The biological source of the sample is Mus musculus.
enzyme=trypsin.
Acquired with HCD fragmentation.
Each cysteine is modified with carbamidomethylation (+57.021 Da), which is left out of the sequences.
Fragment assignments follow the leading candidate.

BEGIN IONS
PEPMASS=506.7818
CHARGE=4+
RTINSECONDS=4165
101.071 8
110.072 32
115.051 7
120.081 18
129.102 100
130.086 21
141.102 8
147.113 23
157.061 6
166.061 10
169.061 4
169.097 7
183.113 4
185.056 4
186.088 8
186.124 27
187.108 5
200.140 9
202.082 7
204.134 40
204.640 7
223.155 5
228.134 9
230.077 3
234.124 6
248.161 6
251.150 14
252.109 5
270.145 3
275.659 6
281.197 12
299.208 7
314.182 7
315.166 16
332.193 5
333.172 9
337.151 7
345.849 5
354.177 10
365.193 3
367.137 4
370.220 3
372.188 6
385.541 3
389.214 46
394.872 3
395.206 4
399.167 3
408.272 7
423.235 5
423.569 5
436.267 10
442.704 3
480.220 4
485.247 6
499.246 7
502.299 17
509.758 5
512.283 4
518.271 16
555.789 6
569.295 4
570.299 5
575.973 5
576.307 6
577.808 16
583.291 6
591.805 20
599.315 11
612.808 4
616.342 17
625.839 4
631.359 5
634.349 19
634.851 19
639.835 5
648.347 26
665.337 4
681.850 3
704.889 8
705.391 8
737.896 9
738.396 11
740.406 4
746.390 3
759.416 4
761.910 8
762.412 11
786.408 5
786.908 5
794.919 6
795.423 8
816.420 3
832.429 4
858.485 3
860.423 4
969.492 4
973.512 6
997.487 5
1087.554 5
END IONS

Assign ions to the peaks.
[(129.102, "y1-H2O"), (389.214, "y4"), (204.134, "y2"), (110.072, "Imm-H"), (186.124, "b2"), (648.347, "b11²⁺"), (147.113, "y1"), (130.086, "y1-NH3"), (591.805, "b10²⁺"), (120.081, "Imm-F"), (616.342, "y6"), (502.299, "y5"), (315.166, "y3-NH3"), (518.271, "b9²⁺"), (251.150, "int(IH)"), (281.197, "b3-H2O"), (599.315, "y6-NH3"), (762.412, "b13²⁺ 13C"), (436.267, "b4"), (228.134, "int(IN)"), (333.172, "b6²⁺"), (200.140, "int(IN-CO)"), (705.391, "b12²⁺ 13C"), (761.910, "b13²⁺"), (186.088, "int(GQ)"), (141.102, "b3-H2O²⁺"), (704.889, "b12²⁺"), (101.071, "Imm-Q"), (795.423, "y14²⁺ 13C"), (202.082, "int(ND-CO)"), (314.182, "y3-H2O"), (408.272, "a4"), (299.208, "b3"), (169.097, "b2-NH3"), (372.188, "y4-NH3"), (275.659, "b5²⁺"), (583.291, "b10-NH3²⁺"), (576.307, "y15³⁺ 13C"), (794.919, "y14²⁺"), (252.109, "int(HN)"), (345.849, "b9³⁺"), (332.193, "y3"), (639.835, "b11-NH3²⁺"), (187.108, "y2-NH3"), (786.908, "y14-NH3²⁺ 13C"), (575.973, "y15³⁺"), (786.408, "y14-NH3²⁺"), (509.758, "b9-NH3²⁺"), (223.155, "int(IH-CO)"), (367.137, "int(HND)"), (480.220, "int(IHND)"), (395.206, "b10³⁺ 13C"), (665.337, "b6"), (746.390, "b7-H2O"), (365.193, "int(IHN)"), (394.872, "b10³⁺"), (230.077, "int(ND)")]

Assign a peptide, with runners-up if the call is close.
GKIHNDVDRFLINLGQGK - 0.99